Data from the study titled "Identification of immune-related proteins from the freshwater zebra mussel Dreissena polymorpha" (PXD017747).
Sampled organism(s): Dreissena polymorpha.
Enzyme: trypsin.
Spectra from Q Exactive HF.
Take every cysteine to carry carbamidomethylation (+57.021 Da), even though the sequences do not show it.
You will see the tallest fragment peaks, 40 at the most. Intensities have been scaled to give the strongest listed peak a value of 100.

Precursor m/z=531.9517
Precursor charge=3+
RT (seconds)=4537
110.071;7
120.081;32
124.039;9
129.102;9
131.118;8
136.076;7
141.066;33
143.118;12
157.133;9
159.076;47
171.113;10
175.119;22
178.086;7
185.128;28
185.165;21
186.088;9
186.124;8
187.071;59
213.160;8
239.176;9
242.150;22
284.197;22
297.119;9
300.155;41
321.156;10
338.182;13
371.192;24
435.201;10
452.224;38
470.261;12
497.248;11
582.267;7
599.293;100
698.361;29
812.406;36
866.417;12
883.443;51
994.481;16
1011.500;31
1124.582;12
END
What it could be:
* GELAVIQANVFNYR (confidence 0.99)
Mods: none
Mass error: +1.4 ppm
Intensity explained: 87%
Bond coverage: 12 of 13
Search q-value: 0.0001
Residues the ladder does not order: G1-E2
Fragment matches: y1 +R at 175.119, y2 +Y at 338.182, y3 +N at 452.224, y4 +F at 599.293, y5 +V at 698.361, y6 +N at 812.406, y7 +A at 883.443, y8 +Q at 1011.500, y9 +I at 1124.582, b2 +GE at 187.071, b3 +L at 300.155, b4 +A at 371.192, b5 +V at 470.261, y2-NH3 at 321.156, y3-NH3 at 435.201, y4-NH3 at 582.267, y7-NH3 at 866.417, y8-NH3 at 994.481, a2 at 159.076, internal AV-CO at 143.118, internal LA-CO at 157.133, internal AV at 171.113, internal LA at 185.128, internal VI-CO at 185.165, internal AN at 186.088, internal VI at 213.160, internal IQ at 242.150, internal LAV at 284.197, F immonium at 120.081, Y immonium at 136.076